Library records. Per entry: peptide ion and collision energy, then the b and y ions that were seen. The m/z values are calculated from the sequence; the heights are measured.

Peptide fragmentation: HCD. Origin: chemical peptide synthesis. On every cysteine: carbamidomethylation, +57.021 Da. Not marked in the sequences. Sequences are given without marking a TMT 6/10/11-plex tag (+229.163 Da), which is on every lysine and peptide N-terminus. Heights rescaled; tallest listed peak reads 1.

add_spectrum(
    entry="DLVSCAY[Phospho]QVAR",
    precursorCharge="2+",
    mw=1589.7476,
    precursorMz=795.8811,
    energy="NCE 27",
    peak_mz=[175.12, 246.16, 345.20, 458.28, 557.35, 623.79, 644.38, 804.41, 875.45, 1034.41, 1118.48, 1133.48, 1246.56, 1345.61, 1416.64],
    rel=[0.54, 0.23, 0.68, 0.44, 1.00, 0.09, 0.18, 0.14, 0.20, 0.77, 0.12, 0.34, 0.36, 0.27, 0.17],
    annotation=["y1+", "y2+", "b1+", "b2+", "b3+", "y10++", "b4+", "b5+", "b6+", "y8+", "b7+", "y9+", "y10+", "b9+", "b10+"]
)

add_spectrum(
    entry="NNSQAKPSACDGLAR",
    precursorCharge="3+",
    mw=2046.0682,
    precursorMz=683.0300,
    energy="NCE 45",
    peak_mz=[175.12, 246.16, 344.21, 359.24, 416.26, 458.26, 531.29, 545.29, 551.32, 643.37, 652.35, 673.35, 678.89, 687.87, 691.32, 744.38, 758.90, 816.41, 844.92, 849.39, 901.47, 936.99, 946.44, 1374.74],
    rel=[0.52, 0.06, 0.21, 0.02, 1.00, 0.17, 0.06, 0.16, 0.19, 0.04, 0.01, 0.23, 0.01, 0.01, 0.03, 0.19, 0.01, 0.08, 0.03, 0.04, 0.01, 0.01, 0.30, 0.01],
    annotation=["y1+", "y2+", "b1+", "y3+", "y4+", "b2+", "y5+", "b3+", "b6++", "b8++", "y10++", "b4+", "b9++", "y11++", "y6+", "b5+", "b10++", "b11++", "b12++", "y8+", "b13++", "b14++", "y9+", "y11+"]
)

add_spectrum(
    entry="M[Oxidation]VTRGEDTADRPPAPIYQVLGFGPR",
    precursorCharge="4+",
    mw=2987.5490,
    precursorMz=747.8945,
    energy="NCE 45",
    peak_mz=[175.12, 267.15, 272.17, 329.19, 377.21, 437.25, 460.25, 476.27, 517.76, 533.28, 568.28, 603.80, 646.37, 659.37, 661.32, 690.70, 745.44, 756.42, 804.75, 819.43, 834.47, 871.46, 873.49, 919.49, 927.50, 978.03, 1035.54, 1036.56, 1100.06, 1128.57, 1149.64, 1206.60, 1246.69, 1317.73, 1414.78, 1511.84],
    rel=[0.63, 0.04, 0.22, 0.24, 0.07, 0.13, 0.08, 0.27, 0.14, 0.78, 0.10, 0.10, 0.85, 0.04, 0.13, 0.12, 0.58, 0.26, 0.23, 0.05, 0.51, 0.12, 0.57, 0.08, 0.16, 0.45, 0.21, 0.99, 0.08, 0.19, 0.26, 0.10, 1.00, 0.24, 0.27, 0.56],
    annotation=["y1+", "y5++", "y2+", "y3+", "b1+", "y8++", "b6++", "b2+", "b7++", "y5+", "b8++", "b9++", "y6+", "y12++", "b10++", "y19+++", "y7+", "y14++", "y22+++", "b20+++", "y15++", "y24+++", "y8+", "b6+", "y17++", "y18++", "y19++", "y9+", "y20++", "y21++", "y10+", "b9+", "y11+", "y12+", "y13+", "y14+"]
)

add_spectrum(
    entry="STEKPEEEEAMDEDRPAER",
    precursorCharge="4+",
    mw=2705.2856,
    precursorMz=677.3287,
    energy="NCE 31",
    peak_mz=[175.12, 314.68, 317.20, 372.19, 436.71, 452.78, 472.25, 547.29, 565.83, 595.27, 628.35, 630.35, 659.79, 694.87, 720.67, 724.31, 745.69, 759.39, 788.83, 794.91, 797.37, 844.73, 860.43, 901.88, 917.94, 982.46, 1039.98],
    rel=[0.78, 0.87, 0.06, 0.58, 0.74, 0.61, 0.29, 0.14, 0.29, 0.20, 0.05, 0.24, 0.20, 0.25, 0.15, 0.07, 0.24, 0.51, 0.13, 0.31, 0.09, 1.00, 0.09, 0.18, 0.79, 0.18, 0.37],
    annotation=["y1+", "y5++", "b1+", "y6++", "y7++", "b4++", "y4+", "b3+", "b6++", "y10++", "y5+", "b7++", "y11++", "b8++", "y16+++", "y12++", "b15+++", "b9++", "y13++", "b10++", "y18+++", "b18+++", "b11++", "y15++", "b12++", "b13++", "b14++"]
)

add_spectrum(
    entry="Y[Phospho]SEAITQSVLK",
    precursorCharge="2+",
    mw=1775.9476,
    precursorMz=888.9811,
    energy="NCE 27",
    peak_mz=[376.28, 473.20, 489.36, 560.23, 588.43, 675.46, 689.27, 760.31, 803.52, 873.40, 904.57, 974.44, 1017.65, 1088.69, 1102.50, 1217.73, 1288.60, 1304.76, 1401.69],
    rel=[1.00, 0.27, 0.58, 0.10, 0.16, 0.32, 0.35, 0.30, 0.18, 0.65, 0.62, 0.09, 0.15, 0.19, 0.16, 0.07, 0.07, 0.08, 0.21],
    annotation=["y1+", "b1+", "y2+", "b2+", "y3+", "y4+", "b3+", "b4+", "y5+", "b5+", "y6+", "b6+", "y7+", "y8+", "b7+", "y9+", "b9+", "y10+", "b10+"]
)

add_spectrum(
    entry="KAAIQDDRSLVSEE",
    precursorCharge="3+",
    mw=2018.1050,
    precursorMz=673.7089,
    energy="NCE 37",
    peak_mz=[148.06, 277.10, 294.22, 329.74, 364.14, 365.25, 421.80, 463.20, 485.83, 543.34, 587.43, 600.85, 658.47, 678.90, 722.42, 729.50, 778.96, 819.42, 828.50, 842.59, 872.01, 934.45, 936.53, 1049.47, 1085.67, 1177.53, 1200.70, 1290.62, 1361.65, 1432.69],
    rel=[0.28, 0.05, 0.24, 0.43, 0.07, 0.89, 0.33, 0.01, 0.22, 1.00, 0.11, 0.42, 0.03, 0.07, 0.04, 0.10, 0.15, 0.29, 0.09, 0.05, 0.05, 0.40, 0.04, 0.08, 0.05, 0.08, 0.02, 0.06, 0.04, 0.05],
    annotation=["y1+", "y2+", "b1++", "b2++", "y3+", "b3++", "b4++", "y4+", "b5++", "b6++", "b1+", "b7++", "b2+", "b8++", "b9++", "b3+", "b10++", "y7+", "b11++", "b4+", "b12++", "y8+", "b13++", "y9+", "b6+", "y10+", "b7+", "y11+", "y12+", "y13+"]
)

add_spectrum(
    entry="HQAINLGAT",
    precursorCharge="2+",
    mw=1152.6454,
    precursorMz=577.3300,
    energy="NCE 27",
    peak_mz=[120.07, 191.10, 340.21, 361.21, 367.23, 397.23, 453.77, 475.25, 482.28, 495.29, 517.80, 566.32, 679.41, 793.45, 906.54, 963.56, 1034.59],
    rel=[0.04, 0.04, 0.08, 0.03, 0.03, 0.77, 0.35, 0.02, 1.00, 0.05, 0.22, 0.13, 0.22, 0.22, 0.10, 0.11, 0.02],
    annotation=["y1+", "y2+", "b4++", "y4+", "b1+", "b5++", "b6++", "y5+", "b7++", "b2+", "b8++", "b3+", "b4+", "b5+", "b6+", "b7+", "b8+"]
)

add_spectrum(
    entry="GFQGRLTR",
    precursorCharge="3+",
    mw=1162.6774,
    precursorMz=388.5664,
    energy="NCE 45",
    peak_mz=[175.12, 276.17, 287.19, 301.69, 365.72, 388.22, 389.25, 434.26, 439.25, 562.32, 619.34, 730.43],
    rel=[0.99, 0.34, 1.00, 0.02, 0.02, 0.05, 0.30, 0.41, 0.03, 0.08, 0.15, 0.02],
    annotation=["y1+", "y2+", "b1+", "y5++", "y6++", "b5++", "y3+", "b2+", "y7++", "b3+", "b4+", "y6+"]
)

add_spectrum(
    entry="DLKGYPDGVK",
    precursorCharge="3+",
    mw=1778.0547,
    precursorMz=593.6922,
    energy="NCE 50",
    peak_mz=[345.20, 376.28, 408.27, 436.78, 458.28, 518.32, 532.37, 624.36, 647.39, 744.45, 815.54, 872.56, 907.51, 964.53, 1035.62],
    rel=[1.00, 0.39, 0.08, 0.09, 0.21, 0.04, 0.44, 0.06, 0.09, 0.17, 0.05, 0.04, 0.02, 0.02, 0.01],
    annotation=["b1+", "y1+", "b3++", "b4++", "b2+", "b5++", "y3+", "b7++", "y4+", "y5+", "b3+", "b4+", "y6+", "y7+", "b5+"]
)

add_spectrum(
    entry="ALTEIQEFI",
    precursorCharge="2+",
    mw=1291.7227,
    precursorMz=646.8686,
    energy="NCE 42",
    peak_mz=[132.10, 279.17, 301.21, 414.29, 515.34, 644.38, 757.47, 885.52, 1014.57],
    rel=[0.05, 0.10, 0.14, 0.15, 0.16, 1.00, 0.28, 0.13, 0.04],
    annotation=["y1+", "y2+", "b1+", "b2+", "b3+", "b4+", "b5+", "b6+", "b7+"]
)

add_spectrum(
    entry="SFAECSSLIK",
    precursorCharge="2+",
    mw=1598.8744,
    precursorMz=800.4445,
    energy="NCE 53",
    peak_mz=[317.20, 376.28, 464.27, 489.36, 535.31, 602.44, 664.35, 689.48, 824.38, 911.41],
    rel=[1.00, 0.30, 0.51, 0.07, 0.29, 0.03, 0.21, 0.01, 0.08, 0.04],
    annotation=["b1+", "y1+", "b2+", "y2+", "b3+", "y3+", "b4+", "y4+", "b5+", "b6+"]
)

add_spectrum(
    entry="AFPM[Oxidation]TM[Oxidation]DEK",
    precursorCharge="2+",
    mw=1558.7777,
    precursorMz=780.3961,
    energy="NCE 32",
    peak_mz=[301.21, 376.28, 448.28, 505.32, 556.76, 620.35, 630.30, 767.38, 1112.52],
    rel=[0.72, 0.22, 1.00, 0.56, 0.11, 0.11, 0.06, 0.06, 0.17],
    annotation=["b1+", "y1+", "b2+", "y2+", "y7++", "y3+", "y8++", "y4+", "y7+"]
)

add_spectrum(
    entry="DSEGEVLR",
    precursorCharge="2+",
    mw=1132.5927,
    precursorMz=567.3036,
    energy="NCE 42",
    peak_mz=[175.12, 288.20, 345.20, 387.27, 432.23, 516.31, 561.27, 573.34, 618.29, 702.38, 747.34, 789.41, 846.40],
    rel=[0.75, 0.07, 0.21, 0.18, 0.09, 0.01, 0.17, 0.23, 0.26, 0.04, 1.00, 0.42, 0.32],
    annotation=["y1+", "y2+", "b1+", "y3+", "b2+", "y4+", "b3+", "y5+", "b4+", "y6+", "b5+", "y7+", "b6+"]
)

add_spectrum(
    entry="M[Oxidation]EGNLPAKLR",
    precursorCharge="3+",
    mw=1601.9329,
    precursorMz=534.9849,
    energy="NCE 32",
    peak_mz=[175.12, 288.20, 358.75, 377.21, 407.28, 463.82, 506.25, 520.84, 549.35, 563.27, 613.87, 658.38, 677.31, 714.92, 790.40, 813.55, 926.63, 1226.74],
    rel=[1.00, 0.07, 0.04, 0.09, 0.46, 0.13, 0.15, 0.11, 0.72, 0.04, 0.70, 0.20, 0.61, 0.26, 0.22, 0.57, 0.04, 0.09],
    annotation=["y1+", "y2+", "y4++", "b1+", "y5++", "y6++", "b2+", "y7++", "y8++", "b3+", "y9++", "b8++", "b4+", "b9++", "b5+", "y5+", "y6+", "y9+"]
)